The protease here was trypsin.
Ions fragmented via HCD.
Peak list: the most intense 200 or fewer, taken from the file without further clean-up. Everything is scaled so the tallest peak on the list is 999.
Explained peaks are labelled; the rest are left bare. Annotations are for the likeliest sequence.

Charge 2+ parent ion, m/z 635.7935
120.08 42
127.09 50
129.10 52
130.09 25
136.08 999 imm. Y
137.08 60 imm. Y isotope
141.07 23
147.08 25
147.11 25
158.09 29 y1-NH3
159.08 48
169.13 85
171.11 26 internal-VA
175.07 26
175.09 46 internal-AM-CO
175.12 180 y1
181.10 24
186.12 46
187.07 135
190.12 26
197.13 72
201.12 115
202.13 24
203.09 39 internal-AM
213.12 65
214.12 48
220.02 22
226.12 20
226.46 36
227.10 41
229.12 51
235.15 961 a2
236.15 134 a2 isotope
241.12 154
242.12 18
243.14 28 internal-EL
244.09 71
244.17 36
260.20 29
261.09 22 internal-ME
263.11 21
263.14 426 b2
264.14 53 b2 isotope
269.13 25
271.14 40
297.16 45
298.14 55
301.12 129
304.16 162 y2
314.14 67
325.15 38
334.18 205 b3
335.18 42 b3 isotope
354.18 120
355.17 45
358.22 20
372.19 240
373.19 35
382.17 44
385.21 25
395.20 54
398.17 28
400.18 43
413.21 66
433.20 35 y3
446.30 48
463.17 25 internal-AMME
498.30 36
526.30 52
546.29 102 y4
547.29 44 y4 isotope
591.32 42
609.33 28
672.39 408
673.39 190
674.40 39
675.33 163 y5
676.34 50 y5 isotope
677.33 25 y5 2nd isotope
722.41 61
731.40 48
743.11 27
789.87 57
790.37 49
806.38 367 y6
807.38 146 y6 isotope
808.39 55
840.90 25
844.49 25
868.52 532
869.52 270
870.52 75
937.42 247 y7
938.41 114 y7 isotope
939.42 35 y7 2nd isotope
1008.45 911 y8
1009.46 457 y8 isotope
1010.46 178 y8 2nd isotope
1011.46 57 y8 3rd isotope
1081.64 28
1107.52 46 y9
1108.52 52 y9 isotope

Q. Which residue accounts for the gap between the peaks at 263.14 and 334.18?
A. The residue matching the gap of 71.04 is alanine (A), residue mass 71.04.

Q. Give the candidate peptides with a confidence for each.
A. YVAMMELEER
Confidence: secure, 99%
Other candidates: none
Likely interfering peptide: GEGGVPVPESVLK, 2+, precursor 634.35. Ions: 147.11 is y1; 187.07 is b2; 244.09 is b3; 260.20 is y2; 301.12 is b4; 400.18 is b5; 446.30 is y4; 672.39 is y6; 868.52 is y8